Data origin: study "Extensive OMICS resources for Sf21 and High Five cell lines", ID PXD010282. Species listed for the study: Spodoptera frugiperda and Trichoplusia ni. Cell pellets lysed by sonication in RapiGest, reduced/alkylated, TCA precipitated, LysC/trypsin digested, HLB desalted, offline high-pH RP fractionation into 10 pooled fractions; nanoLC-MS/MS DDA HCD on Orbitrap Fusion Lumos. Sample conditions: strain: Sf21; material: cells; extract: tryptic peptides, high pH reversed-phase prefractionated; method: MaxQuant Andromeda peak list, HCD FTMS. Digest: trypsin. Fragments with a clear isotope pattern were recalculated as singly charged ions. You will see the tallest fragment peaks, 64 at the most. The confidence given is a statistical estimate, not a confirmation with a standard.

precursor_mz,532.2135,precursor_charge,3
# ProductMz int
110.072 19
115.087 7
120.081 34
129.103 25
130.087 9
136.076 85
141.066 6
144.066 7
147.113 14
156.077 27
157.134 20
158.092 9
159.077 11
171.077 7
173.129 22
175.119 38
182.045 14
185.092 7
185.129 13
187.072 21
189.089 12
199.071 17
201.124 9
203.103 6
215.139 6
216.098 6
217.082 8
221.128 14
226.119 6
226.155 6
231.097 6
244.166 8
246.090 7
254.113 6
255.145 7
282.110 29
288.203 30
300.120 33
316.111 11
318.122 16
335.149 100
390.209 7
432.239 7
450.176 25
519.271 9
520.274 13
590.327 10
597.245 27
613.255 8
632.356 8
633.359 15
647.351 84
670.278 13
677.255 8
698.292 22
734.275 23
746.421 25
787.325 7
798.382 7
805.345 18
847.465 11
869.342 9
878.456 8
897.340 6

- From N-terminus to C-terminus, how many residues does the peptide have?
  Its length is 12 residues.

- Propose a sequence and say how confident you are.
  M[Oxidation]EREDGYTFDC[Carbamidomethyl]R (99%)

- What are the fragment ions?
  F immonium 120.081
Y immonium 136.076
y1-NH3 158.092
y1 175.119
y2-NH3 318.122
y2 335.149
y3 450.176
y4 597.245
b5-CH4SO 613.255
b6-CH4SO 670.278
b5 677.255
y5 698.292
b6 734.275
a7 869.342
b7 897.340